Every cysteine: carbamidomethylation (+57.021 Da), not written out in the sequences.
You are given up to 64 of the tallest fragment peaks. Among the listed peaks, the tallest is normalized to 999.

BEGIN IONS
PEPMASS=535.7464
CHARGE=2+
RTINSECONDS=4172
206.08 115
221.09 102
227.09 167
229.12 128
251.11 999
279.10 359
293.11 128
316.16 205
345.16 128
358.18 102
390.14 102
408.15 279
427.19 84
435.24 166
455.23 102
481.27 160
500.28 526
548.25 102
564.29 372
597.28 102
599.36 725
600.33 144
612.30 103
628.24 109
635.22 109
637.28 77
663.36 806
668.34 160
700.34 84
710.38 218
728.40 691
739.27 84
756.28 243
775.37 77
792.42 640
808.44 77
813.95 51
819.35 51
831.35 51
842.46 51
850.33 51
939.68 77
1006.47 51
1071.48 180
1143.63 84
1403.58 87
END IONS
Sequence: DYEVELM[+15.9949]R (prob. 90%)
PTMs: oxidation on M7; Monoisotopic mass: 1069.4750 Da; Error: +3.0 ppm; Cleavages seen: 3 of 7; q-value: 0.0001; Observed mass: 1069.478 Da
Labelled peaks: 435.24: y(3) | 663.36: y(5) | 279.10: b(2) | 408.15: b(3) | 500.28: y(4)-CH4SO | 728.40: y(6)-CH4SO | 775.37: y(6)-NH3 | 251.11: a(2)

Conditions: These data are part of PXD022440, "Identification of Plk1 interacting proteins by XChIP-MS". Taxon: Xenopus laevis. Experimental condition: material: chromatin immunoprecipitate from sperm nuclei replicated in egg extract; extract: formaldehyde cross-linked chromatin immunoprecipitation, in-gel tryptic digest. Protease for the digest: trypsin. The instrument used was TripleTOF 4600.